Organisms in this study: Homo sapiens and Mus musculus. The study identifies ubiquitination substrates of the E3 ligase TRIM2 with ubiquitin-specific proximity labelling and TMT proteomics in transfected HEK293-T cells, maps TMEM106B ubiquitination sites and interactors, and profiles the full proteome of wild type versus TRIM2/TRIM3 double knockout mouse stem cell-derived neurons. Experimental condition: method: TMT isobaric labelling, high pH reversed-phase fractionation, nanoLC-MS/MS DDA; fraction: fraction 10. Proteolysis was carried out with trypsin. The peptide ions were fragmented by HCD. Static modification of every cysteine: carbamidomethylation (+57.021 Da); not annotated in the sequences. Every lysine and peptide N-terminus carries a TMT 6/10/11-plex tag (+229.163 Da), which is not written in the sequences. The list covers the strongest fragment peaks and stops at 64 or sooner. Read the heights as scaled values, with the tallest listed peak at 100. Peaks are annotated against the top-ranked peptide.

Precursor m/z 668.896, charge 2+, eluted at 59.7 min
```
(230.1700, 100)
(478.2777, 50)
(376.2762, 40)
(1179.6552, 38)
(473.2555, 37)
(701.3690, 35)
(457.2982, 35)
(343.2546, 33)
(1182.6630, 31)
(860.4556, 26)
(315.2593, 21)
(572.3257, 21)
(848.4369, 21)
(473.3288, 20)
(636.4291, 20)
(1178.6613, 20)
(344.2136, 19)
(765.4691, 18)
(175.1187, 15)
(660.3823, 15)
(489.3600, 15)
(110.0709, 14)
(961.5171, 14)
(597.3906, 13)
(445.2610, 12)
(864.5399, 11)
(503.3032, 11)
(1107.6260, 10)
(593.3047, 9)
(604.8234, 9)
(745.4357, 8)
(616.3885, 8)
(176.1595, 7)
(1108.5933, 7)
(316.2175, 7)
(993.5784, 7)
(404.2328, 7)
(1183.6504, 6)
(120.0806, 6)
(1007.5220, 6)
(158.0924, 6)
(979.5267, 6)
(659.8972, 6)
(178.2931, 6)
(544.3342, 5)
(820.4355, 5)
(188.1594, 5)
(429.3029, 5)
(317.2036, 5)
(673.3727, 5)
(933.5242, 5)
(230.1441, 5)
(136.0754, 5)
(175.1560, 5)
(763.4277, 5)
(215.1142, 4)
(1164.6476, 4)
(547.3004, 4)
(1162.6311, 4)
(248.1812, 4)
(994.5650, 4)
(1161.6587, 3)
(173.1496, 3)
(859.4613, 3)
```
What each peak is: 120.0806 [F immonium] | 230.1700 [tag ion] | 316.2175 [a1] | 344.2136 [b1] | 376.2762 [y1] | 445.2610 [a2] | 473.2555 [b2] | 489.3600 [y2] | 544.3342 [a3] | 572.3257 [b3] | 636.4291 [y3] | 659.8972 [p-18^2+] | 660.3823 [p-17^2+] | 673.3727 [a4] | 701.3690 [b4] | 765.4691 [y4] | 820.4355 [a5] | 848.4369 [b5] | 864.5399 [y5] | 933.5242 [a6] | 961.5171 [b6] | 993.5784 [y6]
Interpretation: NEVEFLK
Match confidence: almost certain
Share of listed intensity explained: 46%; Cleavages seen: 6 of 6; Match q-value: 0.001; Taxon: Mus musculus; Measured neutral mass: 1335.777 Da; Order not fixed by the main ion series: none